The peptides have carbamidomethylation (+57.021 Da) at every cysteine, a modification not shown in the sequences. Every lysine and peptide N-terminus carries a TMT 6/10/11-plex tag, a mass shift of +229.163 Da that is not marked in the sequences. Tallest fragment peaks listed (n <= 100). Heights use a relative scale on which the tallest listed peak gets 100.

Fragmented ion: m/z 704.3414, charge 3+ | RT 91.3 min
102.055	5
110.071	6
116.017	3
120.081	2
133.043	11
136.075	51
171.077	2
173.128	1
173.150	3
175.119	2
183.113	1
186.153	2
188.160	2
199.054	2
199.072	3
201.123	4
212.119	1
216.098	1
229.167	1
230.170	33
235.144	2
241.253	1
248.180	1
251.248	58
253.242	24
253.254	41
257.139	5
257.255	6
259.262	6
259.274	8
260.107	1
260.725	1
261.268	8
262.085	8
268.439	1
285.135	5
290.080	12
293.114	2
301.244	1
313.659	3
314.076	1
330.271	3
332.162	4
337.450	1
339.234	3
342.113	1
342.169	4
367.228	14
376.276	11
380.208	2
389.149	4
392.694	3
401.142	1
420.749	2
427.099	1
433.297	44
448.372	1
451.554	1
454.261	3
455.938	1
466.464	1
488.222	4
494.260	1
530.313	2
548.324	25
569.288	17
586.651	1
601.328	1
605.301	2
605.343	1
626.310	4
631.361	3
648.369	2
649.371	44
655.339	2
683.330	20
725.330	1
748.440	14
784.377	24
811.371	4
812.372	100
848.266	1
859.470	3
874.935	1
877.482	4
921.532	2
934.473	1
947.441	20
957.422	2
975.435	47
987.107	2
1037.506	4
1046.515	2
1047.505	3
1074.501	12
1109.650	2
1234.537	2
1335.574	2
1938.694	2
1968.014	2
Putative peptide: HSDGGEYVCEVTDGK
ID confidence: 0.99
Monoisotopic mass: 2110.0043 Da; Precursor error: -0.9 ppm; Intensity explained: 70%; Backbone bonds with an ion: 14 of 14; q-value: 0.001; Residues the ladder does not order: none
Fragment annotation: 376.276 = y1; 433.297 = y2; 548.324 = y3; 649.371 = y4; 748.440 = y5; 877.482 = y6; 1037.506 = y7; 367.228 = b1; 454.261 = b2; 569.288 = b3; 626.310 = b4; 313.659 = b4²⁺; 683.330 = b5; 342.169 = b5²⁺; 812.372 = b6; 975.435 = b7; 488.222 = b7²⁺; 1074.501 = b8; 1234.537 = b9; 530.313 = y3-H2O; 631.361 = y4-H2O; 859.470 = y6-H2O; 957.422 = b7-H2O; 339.234 = a1; 655.339 = a5; 784.377 = a6; 947.441 = a7; 1046.515 = a8; 173.128 = internal VT-CO; 183.113 = internal VT-H2O; 201.123 = internal VT; 260.107 = internal VC; 262.085 = internal CE-CO; 290.080 = internal CE; 293.114 = internal EY; 389.149 = internal VCE; 102.055 = immonium E; 110.071 = immonium H; 133.043 = immonium C(cam); 136.075 = immonium Y; 230.170 = whole tag

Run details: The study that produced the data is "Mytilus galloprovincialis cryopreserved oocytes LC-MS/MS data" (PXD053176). Sample origin: Mytilus galloprovincialis. The sample: material: oocytes; multiplexed conditions: seawater control, DMSO 1.5 M, ethylene glycol 1.5 M, each cryoprotectant with flash freezing or monitored slow freezing; fraction: 1. Proteins were subjected to digestion with trypsin. MS/MS acquired on LTQ Orbitrap Elite.